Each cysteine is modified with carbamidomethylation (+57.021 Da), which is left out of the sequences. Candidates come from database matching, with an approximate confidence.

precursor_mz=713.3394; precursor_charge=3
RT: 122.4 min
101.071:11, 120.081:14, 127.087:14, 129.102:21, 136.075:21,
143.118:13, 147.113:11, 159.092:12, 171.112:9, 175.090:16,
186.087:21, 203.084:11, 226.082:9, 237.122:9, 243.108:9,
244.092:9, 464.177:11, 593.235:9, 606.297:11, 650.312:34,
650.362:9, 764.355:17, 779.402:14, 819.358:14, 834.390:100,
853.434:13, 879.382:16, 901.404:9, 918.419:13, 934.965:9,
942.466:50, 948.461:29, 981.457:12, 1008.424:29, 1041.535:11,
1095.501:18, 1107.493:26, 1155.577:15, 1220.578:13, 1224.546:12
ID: ANYDIQNVLVEDNPNYEK
ID confidence: high
Modified residues: none | Elemental formula: C93H140N24O34 | Cleavages seen: 10 of 17 | Order taken from the database: A1-N2, Y3-D4, I5-N7, P14-E17
Peak labels: [(101.071, "imm Q"), (129.102, "y1-H2O"), (136.075, "imm Y"), (147.113, "y1"), (186.087, "b2"), (464.177, "b4"), (650.312, "y5"), (764.355, "y6"), (819.358, "b7"), (879.382, "y7"), (901.404, "b8-NH3"), (1008.424, "y8"), (1107.493, "y9"), (1220.578, "y10")]

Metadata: Sample conditions: organism: microbial mat metagenome (Epsilon- and Gammaproteobacteria); material: filamentous microbial biofilm; setting: shallow-water marine gas vent, about 3 m depth; extract: total protein, Laemmli buffer and urea, in-gel trypsin digest; method: label-free nanoLC-MS/MS, C18, Q Exactive HF, data-dependent acquisition. Proteolysis was carried out with trypsin.